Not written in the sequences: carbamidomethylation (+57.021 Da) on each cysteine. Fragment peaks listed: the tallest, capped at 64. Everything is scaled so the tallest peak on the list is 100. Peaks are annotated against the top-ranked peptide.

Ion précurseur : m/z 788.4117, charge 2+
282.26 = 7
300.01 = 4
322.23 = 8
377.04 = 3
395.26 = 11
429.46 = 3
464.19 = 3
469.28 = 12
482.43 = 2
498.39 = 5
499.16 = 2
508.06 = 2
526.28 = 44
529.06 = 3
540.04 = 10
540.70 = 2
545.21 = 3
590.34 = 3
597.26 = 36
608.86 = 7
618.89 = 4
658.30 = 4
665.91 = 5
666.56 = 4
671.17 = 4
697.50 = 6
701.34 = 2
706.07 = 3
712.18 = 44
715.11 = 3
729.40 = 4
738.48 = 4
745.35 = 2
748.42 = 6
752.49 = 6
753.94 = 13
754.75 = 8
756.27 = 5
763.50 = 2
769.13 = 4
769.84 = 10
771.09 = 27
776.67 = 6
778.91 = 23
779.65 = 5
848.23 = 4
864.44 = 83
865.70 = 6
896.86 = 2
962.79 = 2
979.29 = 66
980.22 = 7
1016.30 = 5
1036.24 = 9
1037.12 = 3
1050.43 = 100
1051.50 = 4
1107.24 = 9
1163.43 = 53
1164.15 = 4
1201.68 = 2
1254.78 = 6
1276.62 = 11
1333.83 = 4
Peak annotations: 322.23: y(2), 469.28: y(3), 540.04: y(4), 864.44: y(7), 979.29: y(8), 1050.43: y(9), 1163.43: y(10), 1276.62: y(11), 300.01: b(3), 526.28: b(5), 597.26: b(6), 712.18: b(7), 1036.24: b(10), 1107.24: b(11), 395.26: b(4)-H2O, 508.06: b(5)-H2O, 980.22: y(8) isotope, 1037.12: b(10) isotope, 1051.50: y(9) isotope
Putative peptide: DPSLLADPNLAFFR
ID confidence: 0.99
Close rivals: nothing close
Modifications: none
Calculated mass: 1574.8093 Da
Mass error: -0.3 ppm
Explained intensity: 69%
Bonds covered: 8 of 13
From protein: Os02g0100300 protein (Os02g0100300, Q67IX4)
Protein's organism: Oryza sativa
Order taken from the database: D1-S3, P8-L10, F13-R14

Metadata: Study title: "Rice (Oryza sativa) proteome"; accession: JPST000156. The sample was obtained from Oryza sativa. The peptides come from proteins digested with trypsin. Mass spectrometer used: LTQ Orbitrap. Fragment m/z values are accurate only to about 0.5.